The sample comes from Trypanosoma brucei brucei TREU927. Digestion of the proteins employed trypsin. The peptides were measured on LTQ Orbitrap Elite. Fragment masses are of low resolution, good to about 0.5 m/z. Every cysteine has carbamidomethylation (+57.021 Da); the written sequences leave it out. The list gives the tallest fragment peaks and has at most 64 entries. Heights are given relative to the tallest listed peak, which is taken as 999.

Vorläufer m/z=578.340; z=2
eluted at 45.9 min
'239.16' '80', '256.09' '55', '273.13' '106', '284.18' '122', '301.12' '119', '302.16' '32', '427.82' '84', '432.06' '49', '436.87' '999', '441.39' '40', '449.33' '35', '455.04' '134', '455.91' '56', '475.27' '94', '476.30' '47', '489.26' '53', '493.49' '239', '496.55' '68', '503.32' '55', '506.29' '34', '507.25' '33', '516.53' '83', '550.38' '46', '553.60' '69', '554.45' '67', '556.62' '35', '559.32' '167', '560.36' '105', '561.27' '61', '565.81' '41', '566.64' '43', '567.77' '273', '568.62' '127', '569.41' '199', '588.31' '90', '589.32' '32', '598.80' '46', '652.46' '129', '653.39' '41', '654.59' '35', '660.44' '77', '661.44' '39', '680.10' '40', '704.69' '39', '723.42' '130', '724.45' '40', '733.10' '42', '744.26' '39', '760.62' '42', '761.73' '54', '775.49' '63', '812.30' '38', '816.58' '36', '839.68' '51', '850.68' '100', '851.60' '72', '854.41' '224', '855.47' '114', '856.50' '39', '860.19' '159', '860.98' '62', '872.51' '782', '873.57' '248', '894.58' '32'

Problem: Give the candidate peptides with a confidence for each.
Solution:
  LGLPDTGTLLR (confident, 99%)

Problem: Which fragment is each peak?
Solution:
y5	559.32
y6	660.44
y7	775.49
y8	872.51
y8(2+)	436.87
y9(2+)	493.49
b3	284.18
y8-H2O	854.41
precursor-H2O(2+)	569.41
y6 isotope	661.44
y8-H2O isotope	855.47
y8 isotope	873.57

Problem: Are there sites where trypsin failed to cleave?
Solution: No missed sites.

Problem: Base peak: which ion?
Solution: That peak, m/z 436.87, is y8(2+): the last 8 residues (PDTGTLLR), charge 2+.

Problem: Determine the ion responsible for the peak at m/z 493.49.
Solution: The ion observed at m/z 493.49 is y9(2+). It represents the last 9 residues (LPDTGTLLR), charge 2+.

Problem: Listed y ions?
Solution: y5, y6, y7, y8 and y9.